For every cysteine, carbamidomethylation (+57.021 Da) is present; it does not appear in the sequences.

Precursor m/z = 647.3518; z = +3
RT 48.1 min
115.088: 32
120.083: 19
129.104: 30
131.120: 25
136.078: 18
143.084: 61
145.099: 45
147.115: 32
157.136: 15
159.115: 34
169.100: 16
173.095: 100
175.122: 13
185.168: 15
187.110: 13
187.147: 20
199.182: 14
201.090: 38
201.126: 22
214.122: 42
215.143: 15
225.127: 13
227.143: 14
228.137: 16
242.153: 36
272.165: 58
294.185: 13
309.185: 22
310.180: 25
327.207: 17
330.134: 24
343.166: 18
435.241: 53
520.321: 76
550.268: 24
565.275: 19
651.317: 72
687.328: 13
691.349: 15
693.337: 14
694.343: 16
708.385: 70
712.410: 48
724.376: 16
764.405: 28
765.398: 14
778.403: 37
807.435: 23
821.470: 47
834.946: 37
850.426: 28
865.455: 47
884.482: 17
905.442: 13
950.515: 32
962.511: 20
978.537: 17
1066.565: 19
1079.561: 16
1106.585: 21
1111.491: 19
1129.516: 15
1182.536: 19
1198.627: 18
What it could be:
  TAVLGGDKGYITITDYPR (confidence 0.99)
Mods: none; Elemental formula: C87H138N22O28; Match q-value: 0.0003; Observed mass: 1939.034 Da
Matched peaks:
imm(Y): 136.078
a2: 145.099
b2: 173.095
y1: 175.122
int(LGG): 228.137
b3: 272.165
int(VLGG): 327.207
int(LGGD): 343.166
y3: 435.241
y4: 550.268
y5: 651.317
y6: 764.405
y14++: 778.403
y15++: 834.946
y7: 865.455
y16++: 884.482
b10: 962.511
y8: 978.537
y10: 1198.627

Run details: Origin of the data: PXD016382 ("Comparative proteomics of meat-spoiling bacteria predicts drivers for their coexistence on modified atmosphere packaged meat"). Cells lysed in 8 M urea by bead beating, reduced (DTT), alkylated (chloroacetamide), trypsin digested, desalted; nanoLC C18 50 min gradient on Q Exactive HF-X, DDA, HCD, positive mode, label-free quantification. Conditions of this sample: material: bacterial cells; medium: meat simulation medium; time: exponential growth phase. For digestion, trypsin was used. Setup: Q Exactive HF-X, HCD.